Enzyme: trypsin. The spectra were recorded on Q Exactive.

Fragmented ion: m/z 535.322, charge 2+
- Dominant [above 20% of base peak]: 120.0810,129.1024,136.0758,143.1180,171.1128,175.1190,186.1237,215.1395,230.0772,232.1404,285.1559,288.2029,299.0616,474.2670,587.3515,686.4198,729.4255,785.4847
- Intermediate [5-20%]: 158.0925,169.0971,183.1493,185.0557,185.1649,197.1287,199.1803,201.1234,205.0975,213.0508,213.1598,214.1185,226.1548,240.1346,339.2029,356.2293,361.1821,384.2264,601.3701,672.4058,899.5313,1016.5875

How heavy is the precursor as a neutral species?
It is 1068.629 Da, since (m/z − 1.00728) × 2 gives that value.

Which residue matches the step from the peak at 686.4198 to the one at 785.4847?
The residue matching the gap of 99.0649 is valine (V), residue mass 99.0684.

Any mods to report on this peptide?
No, none.

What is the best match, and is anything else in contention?
GLNVVLIEGR (almost certain, 99%)

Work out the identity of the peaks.
686.4198 is y6; 587.3515 is y5; 143.1180 is a2; 285.1559 is b3; 232.1404 is y2; 171.1128 is b2; 175.1190 is y1; 186.1237 is int NV-CO; 474.2670 is y4; 785.4847 is y7; 899.5313 is y8; 214.1185 is int NV; 158.0925 is y1-NH3; 361.1821 is y3; 356.2293 is a4; 185.1649 is int VL-CO; 213.1598 is int VL; 384.2264 is b4